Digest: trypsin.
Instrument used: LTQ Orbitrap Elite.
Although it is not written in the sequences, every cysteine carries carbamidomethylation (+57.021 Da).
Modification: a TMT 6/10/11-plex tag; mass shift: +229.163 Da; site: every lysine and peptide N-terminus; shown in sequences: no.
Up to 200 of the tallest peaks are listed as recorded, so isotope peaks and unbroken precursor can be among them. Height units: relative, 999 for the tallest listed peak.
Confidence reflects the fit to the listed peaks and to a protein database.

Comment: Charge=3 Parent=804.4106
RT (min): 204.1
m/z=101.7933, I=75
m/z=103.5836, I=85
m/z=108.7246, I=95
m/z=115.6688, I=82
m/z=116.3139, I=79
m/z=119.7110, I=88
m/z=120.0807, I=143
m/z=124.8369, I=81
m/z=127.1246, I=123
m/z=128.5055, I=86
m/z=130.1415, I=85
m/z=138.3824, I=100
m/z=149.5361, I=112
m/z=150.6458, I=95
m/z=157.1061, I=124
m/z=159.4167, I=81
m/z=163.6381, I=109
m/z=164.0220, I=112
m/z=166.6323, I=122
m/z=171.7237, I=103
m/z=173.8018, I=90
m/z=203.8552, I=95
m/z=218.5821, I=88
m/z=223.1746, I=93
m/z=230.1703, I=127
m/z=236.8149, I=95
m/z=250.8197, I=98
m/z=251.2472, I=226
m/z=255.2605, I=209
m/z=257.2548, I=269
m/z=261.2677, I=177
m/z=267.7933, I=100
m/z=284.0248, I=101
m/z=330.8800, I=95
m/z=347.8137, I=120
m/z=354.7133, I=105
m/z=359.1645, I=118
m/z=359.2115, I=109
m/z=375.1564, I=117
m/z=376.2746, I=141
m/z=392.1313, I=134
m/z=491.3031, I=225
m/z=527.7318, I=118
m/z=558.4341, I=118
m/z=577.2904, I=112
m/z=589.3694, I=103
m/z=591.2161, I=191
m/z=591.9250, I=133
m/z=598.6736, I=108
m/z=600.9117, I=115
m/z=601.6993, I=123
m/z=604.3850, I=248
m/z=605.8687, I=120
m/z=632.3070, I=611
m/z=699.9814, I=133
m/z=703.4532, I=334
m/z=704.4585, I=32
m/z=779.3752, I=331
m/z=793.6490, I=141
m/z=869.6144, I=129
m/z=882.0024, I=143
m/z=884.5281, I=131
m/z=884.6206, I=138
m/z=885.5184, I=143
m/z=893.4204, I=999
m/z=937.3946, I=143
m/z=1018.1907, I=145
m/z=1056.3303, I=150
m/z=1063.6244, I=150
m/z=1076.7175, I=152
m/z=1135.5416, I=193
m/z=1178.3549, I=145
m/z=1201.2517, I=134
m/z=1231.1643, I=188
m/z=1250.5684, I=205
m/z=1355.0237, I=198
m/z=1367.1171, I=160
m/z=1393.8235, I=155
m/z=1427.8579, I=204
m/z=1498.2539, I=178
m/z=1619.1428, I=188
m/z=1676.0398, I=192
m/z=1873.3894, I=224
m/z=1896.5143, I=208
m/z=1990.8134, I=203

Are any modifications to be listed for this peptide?
No.

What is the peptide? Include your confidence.
* EGTDFNLEDCINAVIDK	very strong, 99%

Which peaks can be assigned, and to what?
376.2746 = y_1 +K, 491.3031 = y_2 +D, 604.3850 = y_3 +I, 703.4532 = y_4 +V, 359.2115 = b_1 +E, 632.3070 = b_4 +GTD, 779.3752 = b_5 +F, 893.4204 = b_6 +N, 1135.5416 = b_8 +LE, 1250.5684 = b_9 +D, 120.0807 = imm. F, 230.1703 = cleaved tag, 127.1246 = reporter, 130.1415 = reporter, 704.4585 = y_4 13C